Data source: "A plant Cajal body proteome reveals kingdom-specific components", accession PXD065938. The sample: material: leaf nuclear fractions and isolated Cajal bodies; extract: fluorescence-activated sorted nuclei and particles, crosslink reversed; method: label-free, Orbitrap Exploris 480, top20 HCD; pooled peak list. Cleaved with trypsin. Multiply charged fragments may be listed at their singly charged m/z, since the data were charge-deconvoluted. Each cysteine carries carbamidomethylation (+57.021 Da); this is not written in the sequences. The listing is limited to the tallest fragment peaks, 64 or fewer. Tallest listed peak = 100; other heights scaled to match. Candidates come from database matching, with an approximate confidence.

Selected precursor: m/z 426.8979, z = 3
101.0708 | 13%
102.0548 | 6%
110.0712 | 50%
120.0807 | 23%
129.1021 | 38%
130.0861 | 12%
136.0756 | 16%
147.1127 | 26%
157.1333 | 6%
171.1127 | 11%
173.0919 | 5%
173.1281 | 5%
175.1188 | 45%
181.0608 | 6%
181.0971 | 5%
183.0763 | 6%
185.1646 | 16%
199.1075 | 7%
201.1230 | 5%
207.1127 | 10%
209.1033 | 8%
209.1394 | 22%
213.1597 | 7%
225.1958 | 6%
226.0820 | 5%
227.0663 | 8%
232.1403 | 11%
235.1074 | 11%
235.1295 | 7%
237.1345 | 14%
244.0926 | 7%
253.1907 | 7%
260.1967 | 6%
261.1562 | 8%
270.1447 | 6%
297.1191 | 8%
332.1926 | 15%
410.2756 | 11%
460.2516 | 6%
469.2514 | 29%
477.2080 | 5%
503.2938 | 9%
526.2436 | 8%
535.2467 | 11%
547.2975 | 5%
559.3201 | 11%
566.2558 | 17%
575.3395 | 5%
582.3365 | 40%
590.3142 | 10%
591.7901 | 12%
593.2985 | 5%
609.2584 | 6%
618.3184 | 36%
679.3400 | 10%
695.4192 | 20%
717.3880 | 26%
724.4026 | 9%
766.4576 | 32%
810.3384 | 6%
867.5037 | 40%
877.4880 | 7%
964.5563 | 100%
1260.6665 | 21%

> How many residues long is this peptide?
It contains 12 residues.

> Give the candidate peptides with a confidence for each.
QDAPTAILHANK
Estimated confidence: 0.99

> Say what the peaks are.
101.07 a1
110.07 imm. H
129.10 y1-H2O
130.09 y1-NH3
147.11 y1
171.11 PT-CO internal
173.09 TA internal
181.10 PT-H2O internal
199.11 PT internal
209.10 HA internal
226.08 b2-H2O
227.07 b2-NH3
235.13 y4++
244.09 b2
261.16 y2
270.14 APT internal
297.12 b3-H2O
332.19 y3
469.25 y4
566.26 b6-H2O
582.34 y5
679.34 b7-H2O
695.42 y6
766.46 y7
867.50 y8
964.56 y9

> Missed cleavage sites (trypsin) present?
None.

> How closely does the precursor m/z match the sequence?
Error -0.7 ppm vs. calculated m/z 426.8982.

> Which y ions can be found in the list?
y1, y2, y3, y4, y5, y6, y7, y8 and y9.